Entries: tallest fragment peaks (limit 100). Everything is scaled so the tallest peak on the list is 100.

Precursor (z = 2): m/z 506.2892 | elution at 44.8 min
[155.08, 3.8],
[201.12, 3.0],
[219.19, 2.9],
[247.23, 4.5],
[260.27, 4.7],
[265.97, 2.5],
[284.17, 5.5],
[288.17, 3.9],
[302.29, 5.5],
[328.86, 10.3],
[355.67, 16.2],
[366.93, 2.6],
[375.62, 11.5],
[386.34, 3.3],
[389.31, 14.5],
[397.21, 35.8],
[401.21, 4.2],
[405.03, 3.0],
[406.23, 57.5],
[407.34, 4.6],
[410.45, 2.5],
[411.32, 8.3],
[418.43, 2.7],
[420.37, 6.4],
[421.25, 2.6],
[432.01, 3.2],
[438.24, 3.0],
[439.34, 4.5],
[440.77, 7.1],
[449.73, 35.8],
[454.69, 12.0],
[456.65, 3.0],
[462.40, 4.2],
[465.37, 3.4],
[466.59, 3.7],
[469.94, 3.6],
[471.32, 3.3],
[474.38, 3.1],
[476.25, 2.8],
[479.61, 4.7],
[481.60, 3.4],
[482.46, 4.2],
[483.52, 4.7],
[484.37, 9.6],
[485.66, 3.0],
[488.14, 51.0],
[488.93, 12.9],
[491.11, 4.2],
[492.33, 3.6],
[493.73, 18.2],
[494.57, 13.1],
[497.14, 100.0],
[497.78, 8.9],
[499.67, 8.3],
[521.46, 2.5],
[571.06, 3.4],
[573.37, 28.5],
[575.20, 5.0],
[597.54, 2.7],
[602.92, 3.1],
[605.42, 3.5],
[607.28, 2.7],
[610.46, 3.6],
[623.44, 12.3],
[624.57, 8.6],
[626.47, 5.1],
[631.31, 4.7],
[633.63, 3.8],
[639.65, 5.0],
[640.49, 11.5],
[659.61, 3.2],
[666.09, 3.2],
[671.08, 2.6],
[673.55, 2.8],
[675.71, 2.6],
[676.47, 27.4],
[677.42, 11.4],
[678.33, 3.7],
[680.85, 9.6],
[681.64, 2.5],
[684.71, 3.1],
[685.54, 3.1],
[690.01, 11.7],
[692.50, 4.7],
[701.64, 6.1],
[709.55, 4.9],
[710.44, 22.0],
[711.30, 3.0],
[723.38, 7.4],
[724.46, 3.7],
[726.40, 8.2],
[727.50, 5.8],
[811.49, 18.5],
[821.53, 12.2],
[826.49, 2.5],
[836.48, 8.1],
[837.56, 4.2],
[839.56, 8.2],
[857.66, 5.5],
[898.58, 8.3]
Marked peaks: 155.08 y1 +K(+8); 389.31 y3 +SF; 573.37 y5 +AI; 811.49 y7 +TH; 406.23 y7^2; 898.58 y8 +S; 449.73 y8^2; 201.12 b2 +LS; 439.34 b4 +TH; 623.44 b6 +AI; 484.37 y4-18; 605.42 b6-18; 839.56 b8-18; 411.32 a4; 355.67 y6^2 or b7^2; 710.44 y6 or b7; 497.14 precursor-18^2
Rank 1: LSTHAISFK(+8), probability 0.99
Mods: a heavy SILAC label on K9
Formula: C40[13C]6H74N10[15N]2O13
Theoretical neutral mass: 1010.5640 Da
Precursor mass error: -0.2 ppm
Cleavages seen: 5 of 8
Source protein: Pyruvate carboxylase (pycA, A0A0H3JRU9)
Residues: 398-406
Organism: Staphylococcus aureus
Observed mass: 1010.564 Da
Residues whose order the peaks leave open: T3-H4, A5-I6, S7-F8

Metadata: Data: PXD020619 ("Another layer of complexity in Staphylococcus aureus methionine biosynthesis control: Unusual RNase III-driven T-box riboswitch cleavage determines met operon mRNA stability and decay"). Source organism: Staphylococcus aureus subsp. aureus str. Newman. Enzymatic digestion was performed using trypsin. Fragmented by CID. Fragment masses are of low resolution, good to about 0.5 m/z.